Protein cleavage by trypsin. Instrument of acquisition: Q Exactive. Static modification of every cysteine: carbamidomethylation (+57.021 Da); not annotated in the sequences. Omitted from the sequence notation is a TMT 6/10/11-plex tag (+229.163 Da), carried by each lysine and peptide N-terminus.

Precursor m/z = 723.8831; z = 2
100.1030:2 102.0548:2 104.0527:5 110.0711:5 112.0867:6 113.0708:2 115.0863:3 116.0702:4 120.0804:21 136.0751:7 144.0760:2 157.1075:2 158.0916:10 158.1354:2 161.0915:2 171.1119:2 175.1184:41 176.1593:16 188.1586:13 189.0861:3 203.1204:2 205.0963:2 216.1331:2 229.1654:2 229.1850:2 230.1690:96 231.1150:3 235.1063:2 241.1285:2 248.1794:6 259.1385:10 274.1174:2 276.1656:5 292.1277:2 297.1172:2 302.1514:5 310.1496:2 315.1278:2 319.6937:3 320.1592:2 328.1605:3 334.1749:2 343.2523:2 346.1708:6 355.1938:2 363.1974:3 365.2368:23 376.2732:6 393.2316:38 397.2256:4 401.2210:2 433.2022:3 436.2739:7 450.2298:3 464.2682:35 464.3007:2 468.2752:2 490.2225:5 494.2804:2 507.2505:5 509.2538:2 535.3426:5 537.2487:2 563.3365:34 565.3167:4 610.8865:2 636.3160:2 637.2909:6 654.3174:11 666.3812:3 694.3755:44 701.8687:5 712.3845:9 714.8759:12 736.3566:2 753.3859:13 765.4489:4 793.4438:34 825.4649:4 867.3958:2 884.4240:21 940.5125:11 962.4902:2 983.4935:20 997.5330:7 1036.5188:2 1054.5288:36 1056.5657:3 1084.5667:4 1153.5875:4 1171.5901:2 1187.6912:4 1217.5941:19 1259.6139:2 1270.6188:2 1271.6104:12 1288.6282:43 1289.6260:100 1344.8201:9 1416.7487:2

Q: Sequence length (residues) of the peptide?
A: Residues: 11.

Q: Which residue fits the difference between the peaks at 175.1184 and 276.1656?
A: Taking the difference yields 101.0472, in agreement with threonine (T), residue mass 101.0477.

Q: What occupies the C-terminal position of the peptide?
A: That is arginine (R).

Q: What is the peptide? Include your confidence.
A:
  YAVMVFGSSTR | 0.99

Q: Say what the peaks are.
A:
- 104.0527: immonium M
- 112.0867: immonium R-NH3
- 120.0804: immonium F
- 136.0751: immonium Y
- 157.1075: y1-H2O
- 158.0916: y1-NH3
- 161.0915: internal-ST-CO
- 171.1119: internal-AV
- 175.1184: y1
- 189.0861: internal-ST
- 203.1204: internal-VM-CO
- 205.0963: internal-FG
- 230.1690: tag ion
- 231.1150: internal-VM
- 259.1385: y2-NH3
- 274.1174: internal-FGS-H2O
- 276.1656: y2
- 292.1277: internal-FGS
- 302.1514: internal-AVM
- 346.1708: y3-NH3
- 363.1974: y3
- 365.2368: a1
- 393.2316: b1
- 401.2210: internal-AVMV
- 433.2022: y4-NH3
- 436.2739: a2
- 450.2298: y4
- 464.2682: b2
- 490.2225: y5-NH3
- 507.2505: y5
- 535.3426: a3
- 563.3365: b3
- 637.2909: y6-NH3
- 654.3174: y6
- 666.3812: a4
- 694.3755: b4
- 714.8759: precursor-H2O^2
- 736.3566: y7-NH3
- 753.3859: y7
- 765.4489: a5
- 793.4438: b5
- 867.3958: y8-NH3
- 884.4240: y8
- 940.5125: b6
- 983.4935: y9
- 997.5330: b7
- 1036.5188: y10-H2O
- 1054.5288: y10
- 1056.5657: a8
- 1084.5667: b8
- 1153.5875: b9-H2O
- 1171.5901: b9

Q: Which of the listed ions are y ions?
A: y1, y2, y3, y4, y5, y6, y7, y8, y9 and y10.

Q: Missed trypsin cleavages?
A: Zero.

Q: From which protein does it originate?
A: VWFA domain-containing protein (NEMVEDRAFT_v1g207953, A7S7E3), residues 1841 to 1851.